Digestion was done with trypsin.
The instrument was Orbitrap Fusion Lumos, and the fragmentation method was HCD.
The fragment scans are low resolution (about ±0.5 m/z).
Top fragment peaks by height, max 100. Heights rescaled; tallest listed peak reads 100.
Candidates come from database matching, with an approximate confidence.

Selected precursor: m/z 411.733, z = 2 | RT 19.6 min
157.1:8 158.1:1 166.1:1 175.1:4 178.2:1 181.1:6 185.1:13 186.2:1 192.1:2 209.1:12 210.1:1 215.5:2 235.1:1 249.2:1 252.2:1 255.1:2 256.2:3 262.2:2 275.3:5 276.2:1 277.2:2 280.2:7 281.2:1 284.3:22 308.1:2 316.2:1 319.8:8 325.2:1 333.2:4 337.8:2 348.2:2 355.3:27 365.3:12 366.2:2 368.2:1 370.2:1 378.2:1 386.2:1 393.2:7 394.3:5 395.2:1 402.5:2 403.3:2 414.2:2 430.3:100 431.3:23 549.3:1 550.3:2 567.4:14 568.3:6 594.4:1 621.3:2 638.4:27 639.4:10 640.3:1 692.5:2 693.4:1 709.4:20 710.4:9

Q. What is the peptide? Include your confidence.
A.
* IAAHPGTR	confident, 99%

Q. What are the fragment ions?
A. y1-H2O or a2 = 157.1 | y1 = 175.1 | b2 = 185.1 | b3 = 256.2 | y5-H2O^2 = 275.3 | y5^2 = 284.3 | y6^2 = 319.8 | y3 = 333.2 | y7^2 = 355.3 | a4 = 365.3 | b4 = 393.2 | y4 = 430.3 | y4+i = 431.3 | y5 = 567.4 | y5+i = 568.3 | y6 = 638.4 | y6+i = 639.4 | y7 = 709.4 | y7+i = 710.4

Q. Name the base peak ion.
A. For m/z 430.3, the assignment is y4: the last 4 residues (PGTR), charge 1+.